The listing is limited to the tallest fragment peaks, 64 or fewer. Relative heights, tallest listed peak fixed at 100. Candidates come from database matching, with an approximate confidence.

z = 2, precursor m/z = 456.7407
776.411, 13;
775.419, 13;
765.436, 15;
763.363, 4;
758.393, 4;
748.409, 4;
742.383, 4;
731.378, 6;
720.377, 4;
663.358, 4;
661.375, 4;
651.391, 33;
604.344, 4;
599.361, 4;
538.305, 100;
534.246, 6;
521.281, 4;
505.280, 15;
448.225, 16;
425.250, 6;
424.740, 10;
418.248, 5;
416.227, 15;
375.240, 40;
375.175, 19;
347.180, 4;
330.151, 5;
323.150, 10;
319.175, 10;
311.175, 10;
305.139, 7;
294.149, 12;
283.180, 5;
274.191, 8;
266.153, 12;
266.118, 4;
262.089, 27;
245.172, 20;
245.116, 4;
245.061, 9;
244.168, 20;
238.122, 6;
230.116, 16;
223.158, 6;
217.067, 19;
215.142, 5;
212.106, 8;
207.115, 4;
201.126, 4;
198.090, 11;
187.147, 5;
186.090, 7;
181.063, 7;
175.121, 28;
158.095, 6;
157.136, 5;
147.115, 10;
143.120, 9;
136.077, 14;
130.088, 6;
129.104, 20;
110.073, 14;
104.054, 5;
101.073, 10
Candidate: M[Oxidation]NIYTVR
Reliability: secure
Close rivals: -
Calculated monoisotopic mass: 911.4535 Da
Error: +14.6 ppm
Explained intensity: 49%
Bonds covered: 6 of 6
Order taken from the database: none
Explained peaks:
| m/z | ion |
|---|---|
| 175.121 | y1 |
| 274.191 | y2 |
| 375.240 | y3 |
| 538.305 | y4 |
| 651.391 | y5 |
| 765.436 | y6 |
| 262.089 | b2 |
| 375.175 | b3 |
| 158.095 | y1-NH3 |
| 521.281 | y4-NH3 |
| 748.409 | y6-NH3 |
| 198.090 | b2-CH4SO |
| 245.061 | b2-NH3 |
| 311.175 | b3-CH4SO |
| 347.180 | a3 |
| 424.740 | parent-CH4SO(2+) |
| 448.225 | parent-NH3(2+) |
| 201.126 | TV internal |
| 104.054 | M immonium |
| 136.077 | Y immonium |
Looks chimeric with: HANPNLDVSVGSR/3 at m/z 455.91, with y3 319.175, b3 323.150, y4 418.248, y5 505.280, b5 534.246

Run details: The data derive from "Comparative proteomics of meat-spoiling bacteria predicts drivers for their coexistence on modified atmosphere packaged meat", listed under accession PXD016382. Sample conditions: material: bacterial cells; medium: meat simulation medium; time: exponential growth phase. Protein cleavage by trypsin. For these measurements the instrument was Q Exactive HF-X and fragmentation was done by HCD.